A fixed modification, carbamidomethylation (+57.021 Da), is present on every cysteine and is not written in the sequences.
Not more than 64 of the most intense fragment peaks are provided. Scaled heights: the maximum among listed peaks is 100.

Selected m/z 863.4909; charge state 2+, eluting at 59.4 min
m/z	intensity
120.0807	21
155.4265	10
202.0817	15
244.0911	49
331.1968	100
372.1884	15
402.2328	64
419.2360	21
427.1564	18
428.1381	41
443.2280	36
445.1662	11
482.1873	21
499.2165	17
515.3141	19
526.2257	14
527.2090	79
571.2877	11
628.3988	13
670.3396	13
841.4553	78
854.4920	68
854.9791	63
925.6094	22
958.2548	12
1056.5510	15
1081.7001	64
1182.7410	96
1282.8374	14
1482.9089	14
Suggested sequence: QDSNVTGVLALILAPSK (confident, 99%)
Mods: none | Precursor error: -0.0 ppm | Explained intensity: 74% | Cleavages seen: 9 of 16 | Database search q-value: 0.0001 | Protein: RNA helicase (NEZAVI_LOCUS2554, A0A9P0E3B6) | Measured neutral mass: 1724.967 Da | Order taken from the database: Q1-D2, S3-N4, G7-V8, L9-L11, P15-K17
Peak identities: 331.1968: y3, 402.2328: y4, 515.3141: y5, 628.3988: y6, 925.6094: y9, 1081.7001: y11, 1182.7410: y12, 1482.9089: y15, 244.0911: b2, 445.1662: b4, 427.1564: b4-18, 428.1381: b4-17, 526.2257: b5-18, 527.2090: b5-17, 854.4920: precursor-18^2+, 854.9791: precursor-17^2+, 202.0817: int SN, 372.1884: int NVTG

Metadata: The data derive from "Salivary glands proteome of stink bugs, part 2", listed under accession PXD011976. Sample source (organism): Nezara viridula. Salivary glands from four mature females dissected, crushed and sonicated in extraction buffer; reduced, alkylated, cleaned up with a 2D Clean-Up Kit, digested in solution with trypsin; LC-MS/MS on Q Exactive Plus, positive ion mode. Sample conditions: material: salivary glands; sex and stage: mature female; extract: soluble protein extract, trypsin digest. Digestion protease: trypsin. What were the spectra measured on? Q Exactive Plus.